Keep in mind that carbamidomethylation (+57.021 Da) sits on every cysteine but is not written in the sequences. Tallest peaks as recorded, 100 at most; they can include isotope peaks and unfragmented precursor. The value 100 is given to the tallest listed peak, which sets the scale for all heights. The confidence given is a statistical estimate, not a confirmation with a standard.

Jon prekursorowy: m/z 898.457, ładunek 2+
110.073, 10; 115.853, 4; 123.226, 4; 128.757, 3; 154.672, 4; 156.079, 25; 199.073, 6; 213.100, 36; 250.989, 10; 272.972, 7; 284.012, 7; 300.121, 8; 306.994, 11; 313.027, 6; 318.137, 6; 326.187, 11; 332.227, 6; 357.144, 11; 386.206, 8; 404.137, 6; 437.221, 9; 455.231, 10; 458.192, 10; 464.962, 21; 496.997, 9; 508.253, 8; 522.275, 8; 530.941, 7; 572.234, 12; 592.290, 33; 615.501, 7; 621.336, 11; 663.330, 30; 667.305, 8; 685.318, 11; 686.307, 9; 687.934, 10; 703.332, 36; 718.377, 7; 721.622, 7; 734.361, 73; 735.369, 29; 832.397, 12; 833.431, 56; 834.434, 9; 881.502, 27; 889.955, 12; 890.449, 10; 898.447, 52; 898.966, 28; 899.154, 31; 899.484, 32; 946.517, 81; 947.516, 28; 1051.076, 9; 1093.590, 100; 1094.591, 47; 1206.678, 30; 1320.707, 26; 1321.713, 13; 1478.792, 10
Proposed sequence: DTTGTNLFLVAAHEIGH [confident]
Mods: none; Elemental formula: C79H122N22O26; From protein: Stromelysin-1 (MMP3, P08254); Location: 206-222; Neutral mass: 1794.899 Da; Order not shown by the fragments: D1-T3, G4-T5
Peak annotations: immonium H 110.073 | y_1 156.079 | b_2-H2O 199.073 | y_2 213.100 | b_3-H2O 300.121 | b_3 318.137 | y_3 326.187 | b_4-H2O 357.144 | internal GTNL 386.206 | y_4-H2O 437.221 | y_4 455.231 | b_5-H2O 458.192 | b_6-H2O 572.234 | y_5 592.290 | y_6 663.330 | b_7-H2O 685.318 | b_7-NH3 686.307 | b_7 703.332 | y_7 734.361 | y_7 isotope 735.369 | b_8-H2O 832.397 | y_8 833.431 | y_8 isotope 834.434 | precursor-NH3++ 889.955 | precursor-NH3++ isotope 890.449 | y_9 946.517 | y_9 isotope 947.516 | y_10 1093.590 | y_10 isotope 1094.591 | y_11 1206.678 | y_12 1320.707 | y_12 isotope 1321.713 | y_14 1478.792

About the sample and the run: Material from Homo sapiens was analysed. Which fragmentation method? HCD.